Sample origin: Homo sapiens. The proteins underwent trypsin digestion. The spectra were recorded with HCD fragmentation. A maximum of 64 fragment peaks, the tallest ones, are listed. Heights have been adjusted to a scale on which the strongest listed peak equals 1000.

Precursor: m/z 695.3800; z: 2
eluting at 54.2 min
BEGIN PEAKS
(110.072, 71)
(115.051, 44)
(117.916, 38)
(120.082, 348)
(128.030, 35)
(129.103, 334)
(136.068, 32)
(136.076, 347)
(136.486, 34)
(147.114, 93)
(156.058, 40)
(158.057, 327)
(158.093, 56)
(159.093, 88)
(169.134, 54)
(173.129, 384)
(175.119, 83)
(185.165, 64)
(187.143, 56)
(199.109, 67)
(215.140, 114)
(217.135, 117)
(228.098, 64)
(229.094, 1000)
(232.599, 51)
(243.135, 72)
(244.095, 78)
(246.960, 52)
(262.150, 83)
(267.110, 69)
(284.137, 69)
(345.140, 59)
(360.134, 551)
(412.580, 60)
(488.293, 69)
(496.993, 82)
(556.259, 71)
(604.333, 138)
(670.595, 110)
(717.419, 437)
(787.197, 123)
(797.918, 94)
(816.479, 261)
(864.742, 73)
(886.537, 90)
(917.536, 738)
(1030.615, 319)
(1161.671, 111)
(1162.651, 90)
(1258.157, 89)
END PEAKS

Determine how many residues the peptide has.
Residue count: 12.

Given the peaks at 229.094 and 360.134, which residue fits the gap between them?
Subtraction gives 131.040, which matches the residue mass of methionine (M) (131.040).

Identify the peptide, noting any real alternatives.
[Carbamyl]-NAMITVLENTIK - 90%

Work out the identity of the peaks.
129.103: y1-H2O, 147.114: y1, 158.057: b1, 187.143: int(IT-CO), 215.140: int(IT), 229.094: b2, 243.135: int(LE), 244.095: int(EN), 345.140: int(ENT), 360.134: b3, 556.259: b5-H2O, 604.333: y5, 717.419: y6, 816.479: y7, 917.536: y8, 1030.615: y9, 1161.671: y10

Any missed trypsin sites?
There are none.

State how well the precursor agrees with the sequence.
Compared with the calculated m/z (695.3740), the error amounts to +8.7 ppm.

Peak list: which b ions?
b1, b2 and b3.

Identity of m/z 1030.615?
Ion: y9. m/z: 1030.615. Corresponds to the last 9 residues (ITVLENTIK), charge 1+.